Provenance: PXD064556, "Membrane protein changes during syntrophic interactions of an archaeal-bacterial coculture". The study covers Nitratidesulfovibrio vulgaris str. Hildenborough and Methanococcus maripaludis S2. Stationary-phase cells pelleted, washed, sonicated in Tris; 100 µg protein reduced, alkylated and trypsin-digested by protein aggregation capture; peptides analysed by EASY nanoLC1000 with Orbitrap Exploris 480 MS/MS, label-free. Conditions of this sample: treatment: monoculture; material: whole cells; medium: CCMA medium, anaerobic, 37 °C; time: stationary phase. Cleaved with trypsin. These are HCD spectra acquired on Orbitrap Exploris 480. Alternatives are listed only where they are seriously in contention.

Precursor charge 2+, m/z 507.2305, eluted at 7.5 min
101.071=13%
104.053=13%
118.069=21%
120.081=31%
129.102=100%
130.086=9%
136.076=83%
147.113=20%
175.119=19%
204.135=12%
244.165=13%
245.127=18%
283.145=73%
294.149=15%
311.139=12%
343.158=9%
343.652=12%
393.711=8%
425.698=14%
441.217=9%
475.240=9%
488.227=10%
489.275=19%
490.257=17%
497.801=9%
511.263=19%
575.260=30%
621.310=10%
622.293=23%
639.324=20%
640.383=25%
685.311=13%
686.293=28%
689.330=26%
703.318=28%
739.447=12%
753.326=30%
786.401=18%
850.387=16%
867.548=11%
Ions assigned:
147.113: y1 +K
294.149: y2 +M[Oxidation]
488.227: y4 +GH
575.260: y5 +S
703.318: y6 +Q
850.387: y7 +F
425.698: y7²⁺
311.139: b2 +YF
129.102: y1-H2O
130.086: y1-NH3
511.263: y5-CH4SO
639.324: y6-CH4SO
685.311: y6-H2O
686.293: y6-NH3
343.158: y6-H2O²⁺
343.652: y6-NH3²⁺
283.145: a2
101.071: immonium Q
104.053: immonium M
120.081: immonium F
136.076: immonium Y
Potential peptides:
1) YFQSGHM[Oxidation]K (prob. 99%)
Mods: oxidation on M7 | Monoisotopic mass: 1012.4437 Da | Share of listed intensity explained: 65% | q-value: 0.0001 | Species: Methanococcus maripaludis | Order not shown by the fragments: G5-H6